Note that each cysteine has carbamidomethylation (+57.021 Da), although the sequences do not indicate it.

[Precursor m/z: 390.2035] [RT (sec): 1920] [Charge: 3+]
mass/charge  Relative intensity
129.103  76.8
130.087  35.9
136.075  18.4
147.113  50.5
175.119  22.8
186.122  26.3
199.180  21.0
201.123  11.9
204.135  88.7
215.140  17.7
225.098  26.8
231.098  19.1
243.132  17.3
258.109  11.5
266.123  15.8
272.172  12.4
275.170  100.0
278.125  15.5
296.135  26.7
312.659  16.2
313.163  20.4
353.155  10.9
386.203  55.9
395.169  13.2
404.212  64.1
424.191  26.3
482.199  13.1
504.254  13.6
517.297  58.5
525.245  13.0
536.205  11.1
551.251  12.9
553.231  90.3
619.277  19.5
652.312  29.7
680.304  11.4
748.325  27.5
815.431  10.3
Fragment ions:
m/z 147.113: y1 +K
m/z 204.135: y2 +G
m/z 275.170: y3 +A
m/z 404.212: y4 +E
m/z 517.297: y5 +L
m/z 296.135: b3 +ASH
m/z 424.191: b4 +Q
m/z 553.231: b5 +E
m/z 652.312: b6 +V
m/z 129.103: y1-H2O
m/z 130.087: y1-NH3
m/z 186.122: y2-H2O
m/z 386.203: y4-H2O
m/z 278.125: b3-H2O
m/z 536.205: b5-NH3
m/z 215.140: int(LE-CO)
m/z 225.098: int(SH)
m/z 243.132: int(LE)
m/z 258.109: int(QE)
m/z 266.123: int(HQ)
m/z 353.155: int(SHQ)
m/z 395.169: int(HQE)
m/z 482.199: int(SHQE)
Potential peptides:
#1 ASHQEVLEAGK (confidence 99%)
Modifications: none; Formula: C49H81N15O18; Monoisotopic mass: 1167.5884 Da; Error: +0.2 ppm; Backbone bonds with an ion: 8 of 10; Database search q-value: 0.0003; Protein: Purine nucleoside phosphorylase (Pnp, P85973); Species: Rattus norvegicus

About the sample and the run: The sample was obtained from Rattus norvegicus. Experimental condition: material: neonatal cardiomyocyte and sympathetic neuron co-culture cells; treatment: co-culture with sympathetic stellate neurons. Proteins were subjected to digestion with trypsin. Spectra from Q Exactive.